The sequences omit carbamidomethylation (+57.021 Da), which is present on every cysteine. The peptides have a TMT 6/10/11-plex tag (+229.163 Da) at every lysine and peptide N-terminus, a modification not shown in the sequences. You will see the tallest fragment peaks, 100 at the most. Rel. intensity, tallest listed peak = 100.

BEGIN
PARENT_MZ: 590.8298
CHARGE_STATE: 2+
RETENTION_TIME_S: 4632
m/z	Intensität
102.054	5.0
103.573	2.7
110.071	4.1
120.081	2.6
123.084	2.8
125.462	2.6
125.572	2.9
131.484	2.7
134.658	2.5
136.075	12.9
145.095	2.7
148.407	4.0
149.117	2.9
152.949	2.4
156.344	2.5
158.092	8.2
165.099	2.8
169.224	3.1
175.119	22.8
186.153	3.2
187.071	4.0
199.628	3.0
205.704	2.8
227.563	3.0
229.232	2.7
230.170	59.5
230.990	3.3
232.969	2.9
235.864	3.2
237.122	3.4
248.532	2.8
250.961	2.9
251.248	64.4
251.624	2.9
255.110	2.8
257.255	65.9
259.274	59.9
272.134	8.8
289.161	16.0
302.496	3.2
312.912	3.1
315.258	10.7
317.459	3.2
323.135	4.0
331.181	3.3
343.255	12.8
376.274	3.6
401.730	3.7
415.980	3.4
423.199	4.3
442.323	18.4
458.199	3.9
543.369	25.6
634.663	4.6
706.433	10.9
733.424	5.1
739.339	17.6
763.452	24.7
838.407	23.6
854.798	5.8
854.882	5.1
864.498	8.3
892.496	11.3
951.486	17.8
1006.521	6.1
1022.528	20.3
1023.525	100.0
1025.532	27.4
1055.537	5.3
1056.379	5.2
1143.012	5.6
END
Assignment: LVTYGENR (near certain, 99%)
Mods: only the fixed ones
Calculated monoisotopic mass: 1179.6451 Da
Error: -0.0 ppm
Share of listed intensity explained: 37%
Bonds covered: 7 of 7
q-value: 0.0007
Precursor neutral mass: 1179.645 Da
Order not shown by the fragments: none
Marked peaks: {"102.054": "Imm-E", "136.075": "Imm-Y", "158.092": "y1-NH3", "175.119": "y1", "230.170": "cleaved tag", "272.134": "y2-NH3", "289.161": "y2", "315.258": "a1", "343.255": "b1", "442.323": "b2", "458.199": "y4-NH3", "543.369": "b3", "706.433": "b4", "739.339": "y6", "763.452": "b5", "838.407": "y7", "864.498": "a6", "892.496": "b6"}

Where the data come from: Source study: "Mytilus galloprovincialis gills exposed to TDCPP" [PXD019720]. Sample organism: Mytilus galloprovincialis. Sample details: run type: fraction series; material: gills; mixed conditions: control, solvent control (acetone) and TDCPP 10 µg/L at 7 and 28 days; extract: high pH reversed-phase peptide fraction; fraction: fraction 3. enzyme=trypsin. Spectrometer: LTQ Orbitrap Elite.